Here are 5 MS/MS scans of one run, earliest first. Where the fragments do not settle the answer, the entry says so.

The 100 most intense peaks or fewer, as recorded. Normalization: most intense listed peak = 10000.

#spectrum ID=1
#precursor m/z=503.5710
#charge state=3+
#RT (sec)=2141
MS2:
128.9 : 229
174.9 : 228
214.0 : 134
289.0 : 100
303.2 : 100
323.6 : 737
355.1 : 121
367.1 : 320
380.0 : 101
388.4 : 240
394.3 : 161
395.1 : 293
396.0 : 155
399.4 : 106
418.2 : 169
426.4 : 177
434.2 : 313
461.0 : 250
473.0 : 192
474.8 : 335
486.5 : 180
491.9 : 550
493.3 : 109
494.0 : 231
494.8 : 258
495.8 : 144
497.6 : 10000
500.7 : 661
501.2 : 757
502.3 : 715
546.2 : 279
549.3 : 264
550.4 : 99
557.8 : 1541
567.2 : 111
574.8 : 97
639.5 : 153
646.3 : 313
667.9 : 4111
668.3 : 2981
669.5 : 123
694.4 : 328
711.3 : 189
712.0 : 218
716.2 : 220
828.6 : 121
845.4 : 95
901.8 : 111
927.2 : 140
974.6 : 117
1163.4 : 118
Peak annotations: 323.6 -> y5^2+ | 367.1 -> a4 | 395.1 -> b4 | 474.8 -> y12^3+ | 497.6 -> precursor-H2O^3+ | 501.2 -> y8^2+ | 546.2 -> b10^2+ | 549.3 -> y4 | 550.4 -> y4 13C | 557.8 -> y9^2+ | 646.3 -> y5 | 667.9 -> y11^2+ or b12^2+
Peptide call: SSGYNPEKPMENR
Match probability: 0.99

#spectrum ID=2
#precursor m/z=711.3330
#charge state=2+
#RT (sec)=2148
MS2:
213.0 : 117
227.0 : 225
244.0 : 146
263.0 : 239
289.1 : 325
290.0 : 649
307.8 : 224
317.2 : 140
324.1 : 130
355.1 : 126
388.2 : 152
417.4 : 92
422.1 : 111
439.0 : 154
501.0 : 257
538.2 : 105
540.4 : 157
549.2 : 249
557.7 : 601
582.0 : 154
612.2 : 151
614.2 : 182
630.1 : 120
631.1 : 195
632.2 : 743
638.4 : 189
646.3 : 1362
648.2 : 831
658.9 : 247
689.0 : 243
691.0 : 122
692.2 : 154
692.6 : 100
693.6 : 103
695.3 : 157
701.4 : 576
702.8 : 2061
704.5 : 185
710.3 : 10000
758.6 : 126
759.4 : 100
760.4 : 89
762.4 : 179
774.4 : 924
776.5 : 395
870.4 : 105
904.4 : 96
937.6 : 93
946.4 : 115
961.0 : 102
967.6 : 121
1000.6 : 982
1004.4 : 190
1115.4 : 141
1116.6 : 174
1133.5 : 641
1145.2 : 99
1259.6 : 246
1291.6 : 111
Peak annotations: 289.1 -> y2 | 290.0 -> b3-H2O | 422.1 -> b4 | 501.0 -> y8^2+ | 549.2 -> y4 | 557.7 -> y9^2+ | 646.3 -> y5 | 648.2 -> b6 | 658.9 -> y11-H2O^2+ | 774.4 -> y6 | 776.5 -> b7 | 1000.6 -> y8 | 1004.4 -> b9 | 1115.4 -> b10-H2O | 1133.5 -> b10 | 1259.6 -> y10-H2O
Peptide call: SGYNPEKPMENR
Match probability: 0.99

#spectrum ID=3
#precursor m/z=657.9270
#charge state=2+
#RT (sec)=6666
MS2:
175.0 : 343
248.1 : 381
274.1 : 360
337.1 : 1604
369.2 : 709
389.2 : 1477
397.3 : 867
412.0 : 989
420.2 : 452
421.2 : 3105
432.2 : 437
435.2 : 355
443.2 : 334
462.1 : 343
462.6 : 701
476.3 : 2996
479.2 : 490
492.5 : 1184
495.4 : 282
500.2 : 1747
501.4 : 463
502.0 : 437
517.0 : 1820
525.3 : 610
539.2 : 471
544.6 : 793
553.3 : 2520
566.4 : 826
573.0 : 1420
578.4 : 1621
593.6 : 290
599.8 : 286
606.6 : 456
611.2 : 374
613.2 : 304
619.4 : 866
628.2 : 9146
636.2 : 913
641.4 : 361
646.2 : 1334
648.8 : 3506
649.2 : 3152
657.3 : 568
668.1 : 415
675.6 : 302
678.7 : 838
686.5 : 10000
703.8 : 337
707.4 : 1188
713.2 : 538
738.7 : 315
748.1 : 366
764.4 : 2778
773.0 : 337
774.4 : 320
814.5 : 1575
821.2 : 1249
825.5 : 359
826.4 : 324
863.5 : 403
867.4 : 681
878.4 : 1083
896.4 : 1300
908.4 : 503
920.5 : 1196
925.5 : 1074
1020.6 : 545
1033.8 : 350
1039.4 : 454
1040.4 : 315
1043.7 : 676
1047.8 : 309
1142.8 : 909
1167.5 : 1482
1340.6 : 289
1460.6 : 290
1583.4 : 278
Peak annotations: 175.0 -> y1 | 274.1 -> y2 | 500.2 -> b4 or y4 | 628.2 -> y5 | 648.8 -> precursor-H2O^2+ | 649.2 -> precursor-NH3^2+ | 686.5 -> b6 | 814.5 -> y7 or b7
Peptide call: IVRMVSKLIVR as its M+1 isotope
Match probability: 0.95

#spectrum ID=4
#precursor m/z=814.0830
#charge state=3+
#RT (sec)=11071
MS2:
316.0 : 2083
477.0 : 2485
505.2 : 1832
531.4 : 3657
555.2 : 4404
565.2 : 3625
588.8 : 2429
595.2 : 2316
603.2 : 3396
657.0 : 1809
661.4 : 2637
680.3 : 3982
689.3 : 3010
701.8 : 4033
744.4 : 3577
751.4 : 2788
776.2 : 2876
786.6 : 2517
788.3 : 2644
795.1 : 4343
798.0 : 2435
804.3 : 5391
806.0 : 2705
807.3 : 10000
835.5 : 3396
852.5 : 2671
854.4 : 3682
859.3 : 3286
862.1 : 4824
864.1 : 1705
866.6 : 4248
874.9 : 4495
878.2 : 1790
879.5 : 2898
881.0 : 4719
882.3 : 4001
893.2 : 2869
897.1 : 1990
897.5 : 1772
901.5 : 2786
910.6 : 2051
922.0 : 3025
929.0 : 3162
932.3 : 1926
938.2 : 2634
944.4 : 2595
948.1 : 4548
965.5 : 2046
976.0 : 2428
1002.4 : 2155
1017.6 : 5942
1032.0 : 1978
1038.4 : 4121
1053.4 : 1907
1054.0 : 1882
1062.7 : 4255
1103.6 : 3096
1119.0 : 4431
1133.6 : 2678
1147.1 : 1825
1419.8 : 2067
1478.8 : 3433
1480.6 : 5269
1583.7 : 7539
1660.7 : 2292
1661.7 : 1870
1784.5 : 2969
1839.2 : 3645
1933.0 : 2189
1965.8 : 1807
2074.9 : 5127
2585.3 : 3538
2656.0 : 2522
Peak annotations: 316.0 -> b3 | 565.2 -> y5 | 595.2 -> y11-NH3^2+ or y11-H2O^2+ | 680.3 -> y6 | 689.3 -> b6 | 788.3 -> b7 | 901.5 -> b8-H2O | 929.0 -> b17-H2O^2+ | 938.2 -> b17^2+ | 1002.4 -> b18^2+ or y9-H2O | 1038.4 -> b19^2+ | 1053.4 -> y19-H2O^2+ | 1062.7 -> y19^2+ | 1103.6 -> b20^2+ | 1119.0 -> y20^2+ | 1147.1 -> b21^2+ | 1419.8 -> b13 | 1660.7 -> b15 | 1661.7 -> b15 13C | 2074.9 -> b19
Peptide call: MALPLYVMQGESVQLVDEAMSK as its M+1 isotope
Match probability: 0.80
Could also be: MALPLYVMQ[Deamidated]GESVQLVDEAMSK, 0.05
Deamidation and a 13C precursor both add about 1 Da.

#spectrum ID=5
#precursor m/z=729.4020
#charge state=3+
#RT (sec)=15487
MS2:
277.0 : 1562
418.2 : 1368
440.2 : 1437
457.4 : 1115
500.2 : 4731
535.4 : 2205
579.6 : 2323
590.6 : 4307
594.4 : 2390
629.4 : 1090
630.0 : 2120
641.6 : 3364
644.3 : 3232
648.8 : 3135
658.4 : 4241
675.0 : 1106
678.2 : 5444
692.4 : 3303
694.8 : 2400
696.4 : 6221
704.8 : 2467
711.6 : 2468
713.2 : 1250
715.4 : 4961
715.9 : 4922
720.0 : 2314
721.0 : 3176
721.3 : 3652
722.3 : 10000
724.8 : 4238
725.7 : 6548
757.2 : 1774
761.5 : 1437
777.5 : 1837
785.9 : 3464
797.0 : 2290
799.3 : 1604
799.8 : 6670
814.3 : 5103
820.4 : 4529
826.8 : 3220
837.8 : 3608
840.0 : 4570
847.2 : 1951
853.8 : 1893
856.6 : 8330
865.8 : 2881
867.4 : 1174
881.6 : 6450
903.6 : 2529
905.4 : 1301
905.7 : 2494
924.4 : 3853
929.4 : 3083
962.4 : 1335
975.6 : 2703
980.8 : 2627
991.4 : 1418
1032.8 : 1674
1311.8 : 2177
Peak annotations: 500.2 -> y10^2+ or b5-H2O | 594.4 -> b11^2+ | 630.0 -> b12^2+ | 678.2 -> y13^2+ | 722.3 -> b14^2+ | 777.5 -> y15^2+ | 826.8 -> b16^2+ | 856.6 -> y8 | 962.4 -> b19^2+ | 1311.8 -> b13-H2O
Peptide call: TMVSVNQALKDAALLPSAIDK as its M+1 isotope
Match probability: 0.90
Could also be: TMVSVN[Deamidated]QALKDAALLPSAIDK, 0.05
Deamidation and a 13C precursor both add about 1 Da.

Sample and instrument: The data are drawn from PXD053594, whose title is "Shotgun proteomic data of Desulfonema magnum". The sample derives from Desulfonema magnum str. Montpellier. Sample conditions: material: cells; medium: malate; extract: whole-cell lysate, in-solution tryptic digest (shotgun). Cleaved with trypsin. Which instrument? Bruker Daltonics amaZon series. MS2 resolution: low (0.5 m/z tolerance).